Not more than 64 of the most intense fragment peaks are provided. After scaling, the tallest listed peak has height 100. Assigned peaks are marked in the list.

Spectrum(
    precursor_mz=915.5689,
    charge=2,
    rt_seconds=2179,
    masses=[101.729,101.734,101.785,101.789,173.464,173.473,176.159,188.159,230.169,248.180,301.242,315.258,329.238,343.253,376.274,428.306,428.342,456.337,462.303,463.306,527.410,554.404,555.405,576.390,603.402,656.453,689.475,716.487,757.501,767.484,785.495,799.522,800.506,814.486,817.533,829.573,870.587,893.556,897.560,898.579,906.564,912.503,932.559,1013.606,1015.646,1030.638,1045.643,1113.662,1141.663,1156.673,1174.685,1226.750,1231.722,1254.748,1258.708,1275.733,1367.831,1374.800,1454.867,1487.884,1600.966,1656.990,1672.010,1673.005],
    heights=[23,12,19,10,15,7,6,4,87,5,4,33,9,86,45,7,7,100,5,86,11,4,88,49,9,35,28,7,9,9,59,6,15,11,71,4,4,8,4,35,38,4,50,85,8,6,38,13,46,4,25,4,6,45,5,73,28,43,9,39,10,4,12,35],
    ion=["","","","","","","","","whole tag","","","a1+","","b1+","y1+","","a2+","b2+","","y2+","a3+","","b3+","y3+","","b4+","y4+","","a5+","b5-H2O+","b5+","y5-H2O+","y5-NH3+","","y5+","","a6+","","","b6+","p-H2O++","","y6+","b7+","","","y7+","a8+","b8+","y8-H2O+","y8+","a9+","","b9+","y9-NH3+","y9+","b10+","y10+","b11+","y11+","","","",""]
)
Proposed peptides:
1) [TMT6plex]-LLVTELDQLISK[TMT6plex]	almost certain, 99%
Modifications: a TMT 6/10/11-plex tag on the N-terminus and a TMT 6/10/11-plex tag on K12; Monoisotopic mass: 1829.1279 Da; Error: -2.6 ppm; Intensity explained: 85%; Protein: Hedgehog receptor-like protein (CTHT_0043300, G0SAS3); Species: Chaetomium thermophilum; Observed mass: 1829.123 Da; Order taken from the database: none

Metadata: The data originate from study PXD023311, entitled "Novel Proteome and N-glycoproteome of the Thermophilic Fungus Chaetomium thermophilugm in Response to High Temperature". The sample was sourced from Thermochaetoides thermophila. Conditions of this sample: strain: CGMCC 3.17990; material: mycelium; medium: CCM medium; time: 3 days growth; temperature: 30, 50 and 55 °C mixed in one TMT set; fraction: 14. Enzyme: trypsin. Spectra from Q Exactive Plus, fragmentation method HCD.